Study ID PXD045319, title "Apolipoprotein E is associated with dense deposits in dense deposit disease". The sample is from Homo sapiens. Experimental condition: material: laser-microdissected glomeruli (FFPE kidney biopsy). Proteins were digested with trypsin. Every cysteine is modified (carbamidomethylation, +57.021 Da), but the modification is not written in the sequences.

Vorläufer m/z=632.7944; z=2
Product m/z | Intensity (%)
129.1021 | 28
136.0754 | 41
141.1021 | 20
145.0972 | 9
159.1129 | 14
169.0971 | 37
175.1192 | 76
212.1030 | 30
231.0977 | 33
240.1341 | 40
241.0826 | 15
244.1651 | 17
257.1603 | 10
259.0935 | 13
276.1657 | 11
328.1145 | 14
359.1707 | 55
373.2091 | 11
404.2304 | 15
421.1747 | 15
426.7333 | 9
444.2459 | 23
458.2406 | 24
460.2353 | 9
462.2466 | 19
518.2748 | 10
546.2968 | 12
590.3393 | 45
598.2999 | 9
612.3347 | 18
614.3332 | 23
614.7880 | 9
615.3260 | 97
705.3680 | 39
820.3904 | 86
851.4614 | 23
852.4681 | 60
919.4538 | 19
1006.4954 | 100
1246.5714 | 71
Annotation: y1 175.12 | y2 276.17 | y3 462.25 | y4 590.34 | y5 705.37 | y6 820.39 | y7 919.45 | y7^2 460.24 | y8 1006.50 | b2 259.09 | b2-18 241.08 | b3-18 328.11 | a2 231.10
Shortlist:
1. EESVDDKWTR 99%
Modifications: none; Molecular formula: C53H81N15O21; Precursor mass error: +0.9 ppm; Intensity explained: 40%; Bonds covered: 8 of 9; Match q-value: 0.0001; Species: Homo sapiens; Order not fixed by the main ion series: none